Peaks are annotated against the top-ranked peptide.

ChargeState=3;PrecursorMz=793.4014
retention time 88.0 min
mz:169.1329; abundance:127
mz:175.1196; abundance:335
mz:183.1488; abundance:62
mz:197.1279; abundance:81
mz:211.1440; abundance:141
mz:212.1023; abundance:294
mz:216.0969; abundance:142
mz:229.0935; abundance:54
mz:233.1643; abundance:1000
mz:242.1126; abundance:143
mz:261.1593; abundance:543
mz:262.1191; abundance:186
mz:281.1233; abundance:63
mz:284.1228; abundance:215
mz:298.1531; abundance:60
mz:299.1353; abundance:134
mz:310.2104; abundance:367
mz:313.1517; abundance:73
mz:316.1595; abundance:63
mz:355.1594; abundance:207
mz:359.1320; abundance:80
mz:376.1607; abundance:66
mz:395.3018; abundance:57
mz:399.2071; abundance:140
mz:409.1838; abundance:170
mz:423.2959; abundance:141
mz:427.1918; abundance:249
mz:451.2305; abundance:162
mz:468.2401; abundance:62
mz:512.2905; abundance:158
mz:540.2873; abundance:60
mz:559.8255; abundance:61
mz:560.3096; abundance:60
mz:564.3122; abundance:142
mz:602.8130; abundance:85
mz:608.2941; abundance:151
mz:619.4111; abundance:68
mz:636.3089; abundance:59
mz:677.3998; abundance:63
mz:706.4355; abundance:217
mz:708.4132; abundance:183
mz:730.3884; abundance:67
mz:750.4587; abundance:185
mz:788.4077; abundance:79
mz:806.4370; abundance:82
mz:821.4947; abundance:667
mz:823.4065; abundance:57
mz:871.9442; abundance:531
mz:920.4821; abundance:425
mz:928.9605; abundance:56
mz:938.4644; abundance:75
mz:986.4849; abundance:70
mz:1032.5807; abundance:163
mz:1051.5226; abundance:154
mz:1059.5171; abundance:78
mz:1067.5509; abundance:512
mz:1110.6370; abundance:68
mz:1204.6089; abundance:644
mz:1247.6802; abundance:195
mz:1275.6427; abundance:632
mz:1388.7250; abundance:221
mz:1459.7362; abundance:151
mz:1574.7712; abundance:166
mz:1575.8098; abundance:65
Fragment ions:
* 175.1196 = y1
* 212.1023 = internal-NP
* 229.0935 = internal-NN
* 233.1643 = a2
* 261.1593 = b2
* 262.1191 = internal-FN
* 284.1228 = internal-PAD
* 355.1594 = internal-PADA
* 376.1607 = internal-FNN
* 451.2305 = y3
* 564.3122 = y4
* 602.8130 = y9++
* 636.3089 = b5
* 677.3998 = y5
* 730.3884 = y12++
* 806.4370 = y6
* 823.4065 = y14++
* 871.9442 = y15++
* 920.4821 = y7
* 928.9605 = y16++
* 1059.5171 = y18++
* 1067.5509 = y8
* 1204.6089 = y9
* 1275.6427 = y10
* 1388.7250 = y11
* 1574.7712 = y13
Match: FLFNNPADALAHFNEIIFER [99%]
Cleavages seen: 16 of 19
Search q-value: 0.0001
Residues the ladder does not order: F1-L2, F3-N4, F18-E19

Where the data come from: The sample under study is from Dreissena polymorpha. The protease used was trypsin. Analysis was carried out on Q Exactive HF.